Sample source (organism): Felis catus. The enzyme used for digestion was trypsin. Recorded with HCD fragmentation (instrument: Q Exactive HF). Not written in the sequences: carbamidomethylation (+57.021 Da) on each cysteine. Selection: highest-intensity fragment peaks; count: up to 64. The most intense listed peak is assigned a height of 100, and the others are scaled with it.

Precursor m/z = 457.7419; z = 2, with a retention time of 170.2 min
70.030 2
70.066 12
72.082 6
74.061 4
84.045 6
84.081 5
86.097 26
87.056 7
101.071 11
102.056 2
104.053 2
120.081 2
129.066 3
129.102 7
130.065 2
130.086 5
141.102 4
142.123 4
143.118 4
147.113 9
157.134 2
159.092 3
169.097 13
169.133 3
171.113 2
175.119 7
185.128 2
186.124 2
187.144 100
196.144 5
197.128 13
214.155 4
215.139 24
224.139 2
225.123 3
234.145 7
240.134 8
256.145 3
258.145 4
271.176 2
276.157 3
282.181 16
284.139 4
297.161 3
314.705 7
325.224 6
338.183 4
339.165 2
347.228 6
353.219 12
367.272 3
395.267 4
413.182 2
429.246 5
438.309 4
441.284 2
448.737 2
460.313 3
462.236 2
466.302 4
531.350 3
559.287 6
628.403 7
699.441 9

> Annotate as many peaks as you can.
y1 = 147.11, y2 = 276.16, y3 = 462.24, y4 = 559.29, y1-H2O = 129.10, y1-NH3 = 130.09, y2-H2O = 258.15, b2-H2O = 224.14, b2-NH3 = 225.12, b3-H2O = 338.18, b3-NH3 = 339.17, a1 = 101.07, a2 = 214.16, precursor-H2O^2+ = 448.74, PWE internal = 413.18, Imm-P = 70.07, Imm-E-H2O = 84.05, Imm-K-NH3 = 84.08, Imm-L/I = 86.10, Imm-N = 87.06, Imm-E = 102.06, Imm-W = 159.09

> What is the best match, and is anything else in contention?
QLNPWEK (good, 95%)
Probable second peptide in the scan: TIAPALISK [z=2] - b2 = 215.14, y2 = 234.15, y3 = 347.23, y4 = 460.31, y5 = 531.35, y6 = 628.40, y7 = 699.44